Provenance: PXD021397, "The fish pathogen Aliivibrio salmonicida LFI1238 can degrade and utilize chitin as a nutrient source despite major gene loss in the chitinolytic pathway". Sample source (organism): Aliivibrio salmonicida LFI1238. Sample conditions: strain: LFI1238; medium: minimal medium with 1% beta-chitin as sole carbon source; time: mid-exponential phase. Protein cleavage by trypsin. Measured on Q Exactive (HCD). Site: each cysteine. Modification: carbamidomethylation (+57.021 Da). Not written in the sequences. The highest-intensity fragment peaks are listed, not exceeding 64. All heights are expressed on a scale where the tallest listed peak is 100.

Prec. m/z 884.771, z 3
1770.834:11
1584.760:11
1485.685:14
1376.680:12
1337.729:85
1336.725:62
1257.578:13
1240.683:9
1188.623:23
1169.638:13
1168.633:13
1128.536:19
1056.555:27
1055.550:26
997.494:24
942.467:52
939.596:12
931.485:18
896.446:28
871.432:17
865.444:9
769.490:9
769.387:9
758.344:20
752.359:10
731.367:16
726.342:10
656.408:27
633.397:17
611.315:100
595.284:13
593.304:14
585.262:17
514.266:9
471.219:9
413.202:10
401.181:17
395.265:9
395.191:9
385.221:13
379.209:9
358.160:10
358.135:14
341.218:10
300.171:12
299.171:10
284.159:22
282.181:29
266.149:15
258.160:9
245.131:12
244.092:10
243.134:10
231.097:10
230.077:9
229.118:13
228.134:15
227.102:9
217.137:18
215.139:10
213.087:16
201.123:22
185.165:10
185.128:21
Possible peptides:
#1 AINDQNLIWVDLEMTGLDPETHK, 0.99
Modified residues: none
Chemical formula: C116H182N30O39S
Calculated mass: 2651.2901 Da
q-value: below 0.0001
Protein match: Oligoribonuclease (orn, B6EMR3)
Residues: 2-24
Observed mass: 2651.291 Da
Stretches of unproven order: A1-I2, D4-L7, D11-L12, G16-L17, T21-K23
Assigned peaks:
- 185.128: b2
- 299.171: b3
- 341.218: internal NLI
- 358.135: internal NDQ
- 358.160: internal DLE
- 385.221: y3
- 401.181: internal WVD
- 471.219: internal INDQ
- 514.266: y4
- 593.304: y5-H2O
- 611.315: y5
- 726.342: y6
- 752.359: b7-NH3
- 769.387: b7
- 865.444: b8-NH3
- 896.446: y8
- 942.467: y16^2
- 997.494: y9
- 1128.536: y10
- 1257.578: y11
- 1485.685: y13
- 1584.760: y14
- 1770.834: y15